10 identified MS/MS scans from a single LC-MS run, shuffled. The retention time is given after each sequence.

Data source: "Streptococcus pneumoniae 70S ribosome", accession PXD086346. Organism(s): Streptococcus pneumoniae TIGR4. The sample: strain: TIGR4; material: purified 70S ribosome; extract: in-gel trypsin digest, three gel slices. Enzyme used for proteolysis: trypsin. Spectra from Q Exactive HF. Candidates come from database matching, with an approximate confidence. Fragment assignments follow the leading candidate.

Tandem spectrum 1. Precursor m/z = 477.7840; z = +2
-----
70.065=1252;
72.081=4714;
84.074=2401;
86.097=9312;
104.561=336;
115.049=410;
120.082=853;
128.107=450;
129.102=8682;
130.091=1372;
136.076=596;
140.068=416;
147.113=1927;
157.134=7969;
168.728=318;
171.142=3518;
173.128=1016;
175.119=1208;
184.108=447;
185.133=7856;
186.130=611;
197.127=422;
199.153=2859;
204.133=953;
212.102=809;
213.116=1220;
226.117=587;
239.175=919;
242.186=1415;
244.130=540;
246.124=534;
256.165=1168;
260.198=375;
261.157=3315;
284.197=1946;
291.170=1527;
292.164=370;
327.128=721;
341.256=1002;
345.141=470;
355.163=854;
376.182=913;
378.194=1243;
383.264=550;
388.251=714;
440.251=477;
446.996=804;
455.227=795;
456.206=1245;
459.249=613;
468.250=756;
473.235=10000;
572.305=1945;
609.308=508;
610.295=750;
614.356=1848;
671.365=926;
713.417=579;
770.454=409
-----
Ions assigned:
mz,ion
70.065,Imm-P
72.081,Imm-V
86.097,Imm-L/I
129.102,y1-H2O
147.113,y1
157.134,a2
197.127,int. VP
244.130,y2-NH3
261.157,y2
284.197,b3
327.128,int. PDN
376.182,y3
383.264,b4
455.227,y4-H2O
456.206,y4-NH3
473.235,y4
572.305,y5
671.365,y6
770.454,y7
ID: ALVVVPDNK, 99%
Retention time: 45.8 min

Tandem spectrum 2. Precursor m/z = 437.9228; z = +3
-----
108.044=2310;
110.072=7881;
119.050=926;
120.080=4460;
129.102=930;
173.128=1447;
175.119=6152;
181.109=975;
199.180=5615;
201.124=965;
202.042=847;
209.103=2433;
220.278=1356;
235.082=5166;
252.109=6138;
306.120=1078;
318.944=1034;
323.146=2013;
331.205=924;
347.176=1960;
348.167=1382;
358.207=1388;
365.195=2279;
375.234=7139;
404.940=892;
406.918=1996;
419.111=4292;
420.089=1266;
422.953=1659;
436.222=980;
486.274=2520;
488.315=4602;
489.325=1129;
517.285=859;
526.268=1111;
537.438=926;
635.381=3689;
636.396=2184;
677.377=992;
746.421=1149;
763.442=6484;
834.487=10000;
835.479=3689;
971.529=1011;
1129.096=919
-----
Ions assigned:
mz,ion
110.072,Imm-H
120.080,Imm-F
173.128,int. TV-CO
175.119,y1
181.109,int. HA-CO
199.180,a2
201.124,int. TV
209.103,int. HA
252.109,int. NH
323.146,int. NHA
358.207,y3-NH3
365.195,int. INH
375.234,y3
486.274,y8^2+
488.315,y4
635.381,y5
677.377,b6
746.421,y6-NH3
763.442,y6
834.487,y7
971.529,y8
ID: IINHAQFITVR, 99%
Retention time: 54.4 min

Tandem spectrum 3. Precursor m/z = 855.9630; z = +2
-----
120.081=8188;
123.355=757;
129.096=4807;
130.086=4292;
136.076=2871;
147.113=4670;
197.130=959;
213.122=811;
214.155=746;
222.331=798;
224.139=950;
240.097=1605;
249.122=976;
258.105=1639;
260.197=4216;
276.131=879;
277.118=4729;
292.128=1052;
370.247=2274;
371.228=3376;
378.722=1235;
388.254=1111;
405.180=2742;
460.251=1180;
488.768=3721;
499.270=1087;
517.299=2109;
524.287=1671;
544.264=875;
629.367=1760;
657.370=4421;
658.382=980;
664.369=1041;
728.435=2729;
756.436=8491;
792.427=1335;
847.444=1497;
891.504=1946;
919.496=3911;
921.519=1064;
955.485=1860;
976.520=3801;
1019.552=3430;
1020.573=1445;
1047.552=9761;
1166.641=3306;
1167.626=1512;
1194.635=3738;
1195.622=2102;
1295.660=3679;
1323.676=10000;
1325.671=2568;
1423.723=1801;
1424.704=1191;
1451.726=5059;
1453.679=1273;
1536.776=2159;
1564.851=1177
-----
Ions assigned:
mz,ion
120.081,Imm-F
130.086,y1-NH3
136.076,Imm-Y
147.113,y1
249.122,int. FE-CO
260.197,y2
277.118,int. FE
292.128,int. YGA
370.247,y3-H2O
371.228,y3-NH3
378.722,b8^2+
388.254,y3
460.251,b9^2+
488.768,b10^2+
517.299,y4
524.287,b11^2+
657.370,b7
664.369,y5
756.436,b8
792.427,y7
847.444,parent-NH3^2+
891.504,a9
919.496,b9
955.485,y8
976.520,b10
1047.552,b11
1167.626,y10
1194.635,b12
1323.676,b13
1451.726,b14
1536.776,y15-H2O
ID: RGTAASIVYGAFEQIK, 99%
Retention time: 81.8 min

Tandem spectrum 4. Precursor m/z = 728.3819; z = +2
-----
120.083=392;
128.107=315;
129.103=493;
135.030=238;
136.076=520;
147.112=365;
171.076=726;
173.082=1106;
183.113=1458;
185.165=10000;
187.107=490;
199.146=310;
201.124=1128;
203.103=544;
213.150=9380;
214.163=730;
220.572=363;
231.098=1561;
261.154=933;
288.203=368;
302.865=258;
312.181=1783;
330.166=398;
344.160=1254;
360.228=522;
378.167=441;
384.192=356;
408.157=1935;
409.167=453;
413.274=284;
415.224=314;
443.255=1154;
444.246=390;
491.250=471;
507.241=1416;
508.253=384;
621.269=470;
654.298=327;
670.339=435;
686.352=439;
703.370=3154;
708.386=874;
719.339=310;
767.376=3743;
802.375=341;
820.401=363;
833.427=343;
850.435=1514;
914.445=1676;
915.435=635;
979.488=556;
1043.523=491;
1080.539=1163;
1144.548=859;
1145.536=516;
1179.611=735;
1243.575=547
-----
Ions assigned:
mz,ion
120.083,Imm-F
129.103,y1-H2O
136.076,Imm-Y
147.112,y1
185.165,a2
261.154,y2
330.166,int. VTE
360.228,y3
378.167,int. TEF
384.192,y6^2+
408.157,int. PYM[+15.9949]
413.274,b4
621.269,int. PYM[+15.9949]VN
767.376,y6
914.445,y7
979.488,y8-CH4SO
1080.539,y9-CH4SO
1144.548,y9
1179.611,y10-CH4SO
ID: IVVTEFPYM[+15.9949]VNK, 99%
Retention time: 63.9 min

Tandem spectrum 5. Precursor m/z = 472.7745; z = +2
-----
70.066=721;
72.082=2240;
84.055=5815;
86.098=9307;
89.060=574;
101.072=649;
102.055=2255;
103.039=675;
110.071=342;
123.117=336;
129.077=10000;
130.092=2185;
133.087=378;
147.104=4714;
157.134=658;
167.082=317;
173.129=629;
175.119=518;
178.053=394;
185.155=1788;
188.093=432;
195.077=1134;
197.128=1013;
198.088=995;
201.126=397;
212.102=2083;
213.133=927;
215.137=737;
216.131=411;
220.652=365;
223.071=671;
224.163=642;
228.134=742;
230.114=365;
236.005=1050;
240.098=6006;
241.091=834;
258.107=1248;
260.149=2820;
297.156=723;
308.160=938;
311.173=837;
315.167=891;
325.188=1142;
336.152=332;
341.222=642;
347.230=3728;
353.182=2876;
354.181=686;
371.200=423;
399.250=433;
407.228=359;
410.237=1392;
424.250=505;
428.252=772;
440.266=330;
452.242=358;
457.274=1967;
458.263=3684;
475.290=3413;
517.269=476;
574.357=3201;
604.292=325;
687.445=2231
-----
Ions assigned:
mz,ion
72.082,Imm-V
86.098,Imm-L/I
101.072,Imm-Q
102.055,a1
228.134,int. VQ
230.114,a2
240.098,b2-H2O
258.107,b2
297.156,int. VQS-H2O
315.167,int. VQS
341.222,int. QLV
347.230,y3
353.182,b3-H2O
371.200,b3
399.250,y7-H2O^2+
428.252,int. LVQS
457.274,y4-H2O
458.263,y4-NH3
475.290,y4
574.357,y5
687.445,y6
ID: EQLVQSIK, 90%
Retention time: 42.9 min

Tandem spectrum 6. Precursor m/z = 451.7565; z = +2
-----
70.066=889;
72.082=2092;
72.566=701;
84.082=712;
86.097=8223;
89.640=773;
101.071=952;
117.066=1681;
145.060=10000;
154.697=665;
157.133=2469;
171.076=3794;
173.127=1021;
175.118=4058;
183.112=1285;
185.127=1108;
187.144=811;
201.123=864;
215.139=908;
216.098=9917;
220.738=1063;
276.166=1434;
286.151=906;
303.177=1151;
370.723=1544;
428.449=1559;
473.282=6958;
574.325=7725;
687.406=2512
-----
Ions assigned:
mz,ion
86.097,Imm-L/I
101.071,Imm-Q
117.066,a2
145.060,b2
157.133,int. AL-CO
175.118,y1
185.127,int. AL
187.144,int. LT-CO
215.139,int. LT
216.098,b3
286.151,y2-NH3
303.177,y2
370.723,y7-H2O^2+
473.282,y4
574.325,y5
687.406,y6
ID: SGALTGLQR, 99%
Retention time: 38.7 min

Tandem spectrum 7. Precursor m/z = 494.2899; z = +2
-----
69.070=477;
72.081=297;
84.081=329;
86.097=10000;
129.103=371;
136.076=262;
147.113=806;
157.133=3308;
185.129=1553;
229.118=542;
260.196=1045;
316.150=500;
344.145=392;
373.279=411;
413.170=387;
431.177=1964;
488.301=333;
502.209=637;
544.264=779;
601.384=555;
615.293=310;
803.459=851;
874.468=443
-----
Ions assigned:
mz,ion
84.081,Imm-K-NH3
86.097,Imm-L/I
147.113,y1
157.133,a2
185.129,b2
229.118,int. DL
260.196,y2
316.150,int. SDL
344.145,int. DLD
373.279,y3
431.177,int. SDLD
488.301,y4
601.384,y5
615.293,b6
803.459,y7
874.468,y8
ID: IASDLDIIK, 99%
Retention time: 58.2 min

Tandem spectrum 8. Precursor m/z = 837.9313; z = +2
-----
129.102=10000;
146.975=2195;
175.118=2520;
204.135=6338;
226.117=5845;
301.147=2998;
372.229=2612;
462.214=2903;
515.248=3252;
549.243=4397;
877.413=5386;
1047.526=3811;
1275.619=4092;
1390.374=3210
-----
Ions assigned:
mz,ion
129.102,y1-H2O
204.135,y2
226.117,b2-H2O
301.147,b3
462.214,y4
515.248,b5
549.243,y5
877.413,y8
1047.526,y10
1275.619,y12
ID: DKGVDLAVTNLSEEGK, 99%
Retention time: 55.8 min

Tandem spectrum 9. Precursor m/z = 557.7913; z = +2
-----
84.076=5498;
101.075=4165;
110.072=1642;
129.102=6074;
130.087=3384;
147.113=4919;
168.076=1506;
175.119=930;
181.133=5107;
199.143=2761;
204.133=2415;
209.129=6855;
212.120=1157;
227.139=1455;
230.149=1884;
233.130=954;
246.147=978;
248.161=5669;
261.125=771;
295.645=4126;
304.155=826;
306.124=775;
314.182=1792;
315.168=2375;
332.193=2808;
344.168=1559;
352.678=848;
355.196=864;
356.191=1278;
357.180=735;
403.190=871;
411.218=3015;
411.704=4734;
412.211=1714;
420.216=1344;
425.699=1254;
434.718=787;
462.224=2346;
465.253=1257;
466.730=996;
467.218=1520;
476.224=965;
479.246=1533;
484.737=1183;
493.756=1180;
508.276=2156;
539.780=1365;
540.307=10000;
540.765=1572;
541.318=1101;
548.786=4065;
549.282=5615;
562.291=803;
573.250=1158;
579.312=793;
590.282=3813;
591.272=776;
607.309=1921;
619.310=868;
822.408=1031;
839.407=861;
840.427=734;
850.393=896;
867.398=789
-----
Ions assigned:
mz,ion
110.072,Imm-H
129.102,y1-H2O
130.087,y1-NH3
147.113,y1
168.076,b2-H2O
230.149,y2-H2O
233.130,int. PY-CO
248.161,y2
261.125,int. PY
295.645,b5-NH3^2+
304.155,b5^2+
306.124,b3-NH3
344.168,b6-NH3^2+
352.678,b6^2+
411.218,y3
425.699,b7-NH3^2+
462.224,b4-NH3
465.253,y7^2+
476.224,b8-NH3^2+
479.246,b4
484.737,b8^2+
493.756,y8^2+
508.276,y4
548.786,parent-H2O^2+
549.282,parent-NH3^2+
579.312,a5
590.282,b5-NH3
607.309,b5
619.310,y5-NH3
850.393,b7-NH3
ID: QGHRQPYTK, 99%
Retention time: 13.0 min

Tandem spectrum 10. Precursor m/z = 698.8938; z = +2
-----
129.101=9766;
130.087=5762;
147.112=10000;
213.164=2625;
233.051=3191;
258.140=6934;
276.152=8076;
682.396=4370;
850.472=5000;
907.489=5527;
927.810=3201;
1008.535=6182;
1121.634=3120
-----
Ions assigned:
mz,ion
129.101,y1-H2O
130.087,y1-NH3
147.112,y1
258.140,y2-H2O
276.152,y2
682.396,b6
850.472,b8
907.489,b9
1008.535,b10
1121.634,b11
ID: RPEVLSPAGTLEK, 99%
Retention time: 49.6 min